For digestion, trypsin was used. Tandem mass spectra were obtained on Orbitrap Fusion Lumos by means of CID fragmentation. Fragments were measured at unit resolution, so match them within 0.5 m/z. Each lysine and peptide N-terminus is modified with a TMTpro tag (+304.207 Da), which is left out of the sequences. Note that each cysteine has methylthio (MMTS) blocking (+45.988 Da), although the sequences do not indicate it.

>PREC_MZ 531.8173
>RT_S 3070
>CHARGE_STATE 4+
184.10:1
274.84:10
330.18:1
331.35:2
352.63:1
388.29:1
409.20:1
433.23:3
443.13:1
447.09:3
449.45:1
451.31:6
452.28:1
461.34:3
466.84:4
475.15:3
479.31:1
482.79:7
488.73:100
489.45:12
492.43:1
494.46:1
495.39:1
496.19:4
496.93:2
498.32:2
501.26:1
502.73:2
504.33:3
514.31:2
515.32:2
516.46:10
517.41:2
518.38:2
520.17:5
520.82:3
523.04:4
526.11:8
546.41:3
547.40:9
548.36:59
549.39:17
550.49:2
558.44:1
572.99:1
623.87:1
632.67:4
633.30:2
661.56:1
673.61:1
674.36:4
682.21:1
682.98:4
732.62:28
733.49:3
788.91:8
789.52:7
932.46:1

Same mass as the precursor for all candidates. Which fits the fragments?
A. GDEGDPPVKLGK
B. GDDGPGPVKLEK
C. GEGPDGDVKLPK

Result: C, GEGPDGDVKLPK. Matched ions (b and y): 4 for A, 5 for B and 12 for C.

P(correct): 99%
Interpreted peaks: y2++ or b3++ at 274.84, y3++ at 331.35, y1-H2O at 433.23, y1 at 451.31, y1 iso1 at 452.28, b7++ at 466.84, b8++ at 516.46, y4++ at 547.40, y2 or b3 at 548.36, y7++ at 682.98, b9++ at 732.62